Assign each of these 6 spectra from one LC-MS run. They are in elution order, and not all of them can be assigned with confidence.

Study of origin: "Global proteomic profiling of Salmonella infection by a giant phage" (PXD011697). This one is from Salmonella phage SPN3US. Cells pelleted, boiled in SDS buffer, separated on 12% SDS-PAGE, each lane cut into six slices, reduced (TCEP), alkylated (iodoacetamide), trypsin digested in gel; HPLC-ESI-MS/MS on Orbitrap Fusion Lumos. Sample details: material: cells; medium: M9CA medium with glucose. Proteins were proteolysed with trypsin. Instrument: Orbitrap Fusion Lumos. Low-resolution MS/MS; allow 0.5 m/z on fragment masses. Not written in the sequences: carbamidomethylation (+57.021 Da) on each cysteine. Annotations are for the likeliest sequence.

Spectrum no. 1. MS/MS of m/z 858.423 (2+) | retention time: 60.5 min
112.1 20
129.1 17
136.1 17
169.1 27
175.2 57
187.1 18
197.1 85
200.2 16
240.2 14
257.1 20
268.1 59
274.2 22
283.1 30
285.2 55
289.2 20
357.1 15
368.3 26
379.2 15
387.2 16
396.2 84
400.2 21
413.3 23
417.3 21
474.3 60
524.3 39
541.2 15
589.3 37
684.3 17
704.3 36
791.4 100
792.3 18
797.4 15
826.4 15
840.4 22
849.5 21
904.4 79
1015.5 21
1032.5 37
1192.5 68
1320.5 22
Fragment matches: {"y1 +R": 175.2, "y2 +V": 274.2, "y3 +L": 387.2, "y4 +S": 474.3, "y5 +D": 589.3, "y6 +D": 704.3, "y7 +S": 791.4, "y8 +L": 904.4, "y9 +Q": 1032.5, "y10 +C": 1192.5, "y11 +Q": 1320.5, "b2 +(+26)-LG": 197.1, "b3 +A": 268.1, "b4 +Q": 396.2, "b5 +Q": 524.3, "b6 +C": 684.3, "y2-NH3": 257.1, "y9-NH3": 1015.5, "b4-NH3": 379.2, "a1": 112.1, "a2": 169.1, "a3": 240.2, "a4": 368.3, "parent-H2O++": 849.5, "y7 iso1": 792.3}
Candidates: {"(+26)-LGAQQCQLSDDSLVR": 0.90}
Mods: an acetaldehyde adduct on the N-terminus

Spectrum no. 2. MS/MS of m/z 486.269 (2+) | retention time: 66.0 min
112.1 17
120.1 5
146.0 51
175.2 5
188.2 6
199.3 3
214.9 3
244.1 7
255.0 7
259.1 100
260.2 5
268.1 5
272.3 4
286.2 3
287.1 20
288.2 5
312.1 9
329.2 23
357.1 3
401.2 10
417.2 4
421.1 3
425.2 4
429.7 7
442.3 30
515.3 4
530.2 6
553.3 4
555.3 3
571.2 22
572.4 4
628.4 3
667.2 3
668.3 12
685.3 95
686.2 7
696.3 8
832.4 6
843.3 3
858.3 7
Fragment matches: {"y1 +R": 175.2, "y2 +P": 272.3, "y3 +G": 329.2, "y4 +L": 442.3, "y5 +E": 571.2, "y5++": 286.2, "y6 +N": 685.3, "y7 +F": 832.4, "b2 +(+26)-LF": 287.1, "b3 +N": 401.2, "b4 +E": 530.2, "y2-NH3": 255.0, "y3-NH3": 312.1, "y4-NH3": 425.2, "y5-H2O": 553.3, "y6-NH3": 668.3, "a1": 112.1, "a2": 259.1, "immonium F": 120.1, "y5 iso1": 572.4, "y6 iso1": 686.2}
Candidates: {"(+26)-LFNELGPR": 0.80, "something unlisted": 0.20}

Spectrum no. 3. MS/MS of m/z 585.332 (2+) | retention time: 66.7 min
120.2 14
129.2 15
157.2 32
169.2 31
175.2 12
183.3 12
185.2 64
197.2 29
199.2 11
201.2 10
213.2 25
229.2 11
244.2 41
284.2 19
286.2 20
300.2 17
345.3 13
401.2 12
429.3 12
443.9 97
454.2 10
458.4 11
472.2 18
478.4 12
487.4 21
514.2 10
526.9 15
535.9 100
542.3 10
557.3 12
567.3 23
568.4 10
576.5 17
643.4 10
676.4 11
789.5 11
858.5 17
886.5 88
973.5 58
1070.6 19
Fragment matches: {"y2 +PK": 244.2, "y3 +T": 345.3, "y4 +L": 458.4, "y5 +W(diox)": 676.4, "y6 +L": 789.5, "y7 +P": 886.5, "y7++": 443.9, "y8 +S": 973.5, "y8++": 487.4, "y9 +P": 1070.6, "y9++": 535.9, "b2 +VP": 197.2, "b3 +S": 284.2, "y1-H2O": 129.2, "y8-H2O++": 478.4, "a2": 169.2, "parent-H2O++": 576.5}
Candidates: {"VPSPLW(diox)LTPK": 0.90}
Mods: dioxidation on W6

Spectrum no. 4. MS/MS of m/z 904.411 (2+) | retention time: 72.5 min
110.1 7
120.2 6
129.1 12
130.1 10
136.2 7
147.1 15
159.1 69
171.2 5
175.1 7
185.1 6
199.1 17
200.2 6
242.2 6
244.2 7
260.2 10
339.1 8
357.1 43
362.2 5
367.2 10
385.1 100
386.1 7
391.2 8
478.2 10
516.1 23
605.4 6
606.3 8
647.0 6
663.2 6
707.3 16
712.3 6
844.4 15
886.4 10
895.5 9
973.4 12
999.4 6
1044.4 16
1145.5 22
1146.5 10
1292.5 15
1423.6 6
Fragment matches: {"y1 +K": 147.1, "y2 +L": 260.2, "y3 +M": 391.2, "y4 +S": 478.2, "y5 +Q": 606.3, "y6 +T": 707.3, "y7 +H": 844.4, "y8 +E": 973.4, "y9 +A": 1044.4, "y10 +T": 1145.5, "y11 +F": 1292.5, "y11++": 647.0, "y12 +M": 1423.6, "y12++": 712.3, "b2 +(+26)-DG": 199.1, "b3 +W": 385.1, "b4 +M": 516.1, "b5 +F": 663.2, "y1-H2O": 129.1, "y2-H2O": 242.2, "b3-H2O": 367.2, "a2": 171.2, "a3": 357.1, "parent-H2O++": 895.5, "immonium H": 110.1, "immonium F": 120.2, "immonium W": 159.1, "b3 iso1": 386.1, "y10 iso1": 1146.5}
Candidates: {"(+26)-DGWMFTAEHTQSMLK": 0.85, "something unlisted": 0.15}
Mods: an acetaldehyde adduct on the N-terminus

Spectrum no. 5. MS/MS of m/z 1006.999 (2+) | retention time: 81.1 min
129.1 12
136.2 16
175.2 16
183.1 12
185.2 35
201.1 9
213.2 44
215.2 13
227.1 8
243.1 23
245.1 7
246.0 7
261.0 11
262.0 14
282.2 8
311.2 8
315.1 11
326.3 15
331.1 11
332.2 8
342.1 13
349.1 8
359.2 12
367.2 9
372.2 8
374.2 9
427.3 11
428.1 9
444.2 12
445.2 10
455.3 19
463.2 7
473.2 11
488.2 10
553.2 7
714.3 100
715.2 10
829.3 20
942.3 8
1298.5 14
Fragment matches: {"y1 +R": 175.2, "y3 +AI": 359.2, "y4 +E": 488.2, "y6 +PE": 714.3, "y7 +D": 829.3, "y8 +I": 942.3, "y12": 1298.5, "b2 +LV": 213.2, "b3 +I": 326.3, "b4 +E": 455.3, "y3-NH3": 342.1, "a2": 185.2, "a4": 427.3}
Candidates: {"LVIEMETN(-nh3)GTIDPEEAIR": 0.70, "something unlisted": 0.30}

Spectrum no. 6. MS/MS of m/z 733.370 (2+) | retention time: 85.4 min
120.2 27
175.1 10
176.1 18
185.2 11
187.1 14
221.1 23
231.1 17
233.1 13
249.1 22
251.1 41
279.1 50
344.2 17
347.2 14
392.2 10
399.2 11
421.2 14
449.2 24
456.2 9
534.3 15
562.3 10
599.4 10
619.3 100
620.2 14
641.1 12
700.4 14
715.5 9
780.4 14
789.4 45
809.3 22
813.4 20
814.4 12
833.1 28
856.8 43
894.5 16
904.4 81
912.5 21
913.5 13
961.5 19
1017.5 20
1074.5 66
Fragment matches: {"y1 +R": 175.1, "y5": 619.3, "y7 +GI": 789.4, "y8 +D": 904.4, "y9 +I": 1017.5, "y10 +G": 1074.5, "b2 +N(deam)Y": 279.1, "b3 +L": 392.2, "b4 +G": 449.2, "b5 +I": 562.3, "a2": 251.1, "a4": 421.2, "a5": 534.3, "immonium F": 120.2, "y5 iso1": 620.2}
Candidates: {"N(deam)YLGIDGIPEFAR": 0.98}
Mods: deamidation on N1